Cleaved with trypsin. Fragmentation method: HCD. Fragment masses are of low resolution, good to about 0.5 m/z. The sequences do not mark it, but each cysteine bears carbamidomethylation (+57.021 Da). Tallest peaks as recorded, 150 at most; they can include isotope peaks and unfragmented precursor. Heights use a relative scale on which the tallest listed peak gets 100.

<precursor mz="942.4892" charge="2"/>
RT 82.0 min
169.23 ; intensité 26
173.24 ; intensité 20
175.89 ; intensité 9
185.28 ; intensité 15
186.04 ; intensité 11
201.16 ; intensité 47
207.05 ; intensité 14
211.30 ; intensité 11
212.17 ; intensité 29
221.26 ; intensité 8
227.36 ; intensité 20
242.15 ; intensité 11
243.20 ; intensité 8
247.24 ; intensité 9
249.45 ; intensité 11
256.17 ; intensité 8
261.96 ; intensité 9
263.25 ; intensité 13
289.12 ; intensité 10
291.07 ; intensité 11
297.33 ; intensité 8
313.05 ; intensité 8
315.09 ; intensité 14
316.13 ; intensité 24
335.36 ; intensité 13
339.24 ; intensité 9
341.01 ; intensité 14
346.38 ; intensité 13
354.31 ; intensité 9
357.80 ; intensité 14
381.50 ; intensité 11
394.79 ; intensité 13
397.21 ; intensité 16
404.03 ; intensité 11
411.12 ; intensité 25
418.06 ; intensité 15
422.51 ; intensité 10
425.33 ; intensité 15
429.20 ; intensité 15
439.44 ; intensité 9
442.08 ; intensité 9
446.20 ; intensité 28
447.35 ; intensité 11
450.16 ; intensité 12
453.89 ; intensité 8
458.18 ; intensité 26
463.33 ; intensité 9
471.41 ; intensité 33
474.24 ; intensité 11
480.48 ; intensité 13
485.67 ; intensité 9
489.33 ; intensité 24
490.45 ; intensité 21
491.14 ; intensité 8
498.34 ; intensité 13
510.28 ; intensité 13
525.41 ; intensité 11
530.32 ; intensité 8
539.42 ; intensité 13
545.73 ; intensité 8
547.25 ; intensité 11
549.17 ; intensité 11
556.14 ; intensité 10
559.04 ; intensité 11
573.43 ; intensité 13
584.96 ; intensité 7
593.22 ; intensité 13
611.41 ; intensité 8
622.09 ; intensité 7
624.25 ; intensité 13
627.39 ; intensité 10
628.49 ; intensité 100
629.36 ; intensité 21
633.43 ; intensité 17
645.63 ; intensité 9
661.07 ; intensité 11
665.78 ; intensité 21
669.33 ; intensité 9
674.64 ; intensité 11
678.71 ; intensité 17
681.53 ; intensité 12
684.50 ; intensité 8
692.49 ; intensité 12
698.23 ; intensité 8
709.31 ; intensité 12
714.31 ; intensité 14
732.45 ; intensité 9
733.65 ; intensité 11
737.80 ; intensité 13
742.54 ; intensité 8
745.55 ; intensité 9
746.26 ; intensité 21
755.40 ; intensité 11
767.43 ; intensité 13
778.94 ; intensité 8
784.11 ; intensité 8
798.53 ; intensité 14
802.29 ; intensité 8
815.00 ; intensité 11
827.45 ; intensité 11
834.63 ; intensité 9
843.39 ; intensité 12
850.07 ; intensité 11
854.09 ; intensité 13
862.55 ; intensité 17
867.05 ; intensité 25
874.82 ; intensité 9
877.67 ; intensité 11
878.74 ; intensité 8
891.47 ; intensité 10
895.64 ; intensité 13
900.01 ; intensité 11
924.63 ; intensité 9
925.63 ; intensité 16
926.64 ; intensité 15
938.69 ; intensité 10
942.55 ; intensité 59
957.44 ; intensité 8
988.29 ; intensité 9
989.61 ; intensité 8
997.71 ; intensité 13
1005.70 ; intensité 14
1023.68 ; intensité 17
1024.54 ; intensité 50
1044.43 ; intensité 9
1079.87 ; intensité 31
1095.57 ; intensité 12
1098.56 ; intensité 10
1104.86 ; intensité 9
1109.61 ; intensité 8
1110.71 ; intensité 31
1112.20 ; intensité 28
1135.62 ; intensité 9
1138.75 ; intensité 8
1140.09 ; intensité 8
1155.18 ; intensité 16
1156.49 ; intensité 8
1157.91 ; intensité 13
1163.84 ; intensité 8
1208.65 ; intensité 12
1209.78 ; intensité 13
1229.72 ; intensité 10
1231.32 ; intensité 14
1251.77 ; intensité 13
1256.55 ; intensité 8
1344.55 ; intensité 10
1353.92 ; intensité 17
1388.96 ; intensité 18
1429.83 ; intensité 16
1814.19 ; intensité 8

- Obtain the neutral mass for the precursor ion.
  1882.964 Da, which is the difference m/z − 1.00728 multiplied by 2.

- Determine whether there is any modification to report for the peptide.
  Yes, this peptide carries oxidation on M6.

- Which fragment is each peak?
  335.36: y2, 628.49: y5, 798.53: y7, 1023.68: y9, 1110.71: y10, 556.14: y10++, 1209.78: y11, 201.16: b2, 316.13: b3, 429.20: b4, 1353.92: b13, 611.41: y5-NH3, 510.28: b5-H2O, 173.24: a2, 629.36: y5 M+1

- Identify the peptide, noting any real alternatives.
  SLDLVM(+15.99)VSPQAVPPVCR (prob. 99%)

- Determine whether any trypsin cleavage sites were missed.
  No, none.

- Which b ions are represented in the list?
  b2, b3, b4 and b13.

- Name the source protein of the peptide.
  Translation initiation factor IF-3 (infC, Q9RSN7), residues 45 to 61.

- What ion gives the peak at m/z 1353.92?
  m/z 1353.92 is assigned as b13, that is, the first 13 residues (SLDLVMVSPQAVP), charge 1+.